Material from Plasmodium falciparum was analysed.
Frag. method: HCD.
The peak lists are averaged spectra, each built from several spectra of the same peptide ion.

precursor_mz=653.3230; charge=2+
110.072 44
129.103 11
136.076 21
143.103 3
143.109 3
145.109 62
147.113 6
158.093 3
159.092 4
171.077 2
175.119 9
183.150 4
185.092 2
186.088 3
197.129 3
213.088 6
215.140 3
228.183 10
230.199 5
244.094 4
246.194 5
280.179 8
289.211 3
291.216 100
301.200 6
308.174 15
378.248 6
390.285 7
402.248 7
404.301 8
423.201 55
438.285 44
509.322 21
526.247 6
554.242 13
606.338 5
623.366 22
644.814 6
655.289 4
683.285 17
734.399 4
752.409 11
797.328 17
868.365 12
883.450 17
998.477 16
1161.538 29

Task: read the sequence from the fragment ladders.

The 2+ precursor ion, m/z 653.3230, has neutral mass 1304.631 Da.

y ladder from the C-terminus, baseline water + proton = 19.018:
y1 291.216: +272.198 = K(+144.10)
y2 438.285: +147.069 = F
y3 509.322: +71.037 = A
y4 623.366: +114.044 = N
y5 752.409: +129.043 = E
y6 883.450: +131.041 = M
y7 998.477: +115.027 = D
From: last y ion; to: whole peptide (MH+); difference: 307.16 = Y with the terminal +144.10

We read the b series from the N-terminus, starting from a proton (1.007):
b1 308.174: +307.167 = Y with the terminal +144.10
b2 423.201: +115.027 = D
b3 554.242: +131.041 = M
b4 683.285: +129.043 = E
b5 797.328: +114.043 = N
b6 868.365: +71.037 = A
From the final b ion to the full peptide (MH+, water subtracted): 419.26 = maybe F + K(+144.10); order not shown

(itraq4)-YDMENAFK(itraq4), calculated mass 1304.631 Da, is the peptide that was matched.

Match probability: 99%
Matched peaks: {"y(1)": 291.216, "tag ion": 145.109, "b(2)": 423.201, "y(2)": 438.285, "y(4)": 623.366, "y(3)": 509.322, "imm. Y": 136.076, "y(6)": 883.450, "b(5)": 797.328, "b(4)": 683.285, "y(7)": 998.477, "b(1)": 308.174, "b(3)": 554.242, "b(6)": 868.365, "y(5)": 752.409, "a(1)": 280.179, "a(3)": 526.247, "parent-NH3++": 644.814, "y(4)-NH3": 606.338, "a(4)": 655.289, "y(5)-H2O": 734.399, "int EN": 244.094, "int NA-CO": 158.093, "int NA": 186.088}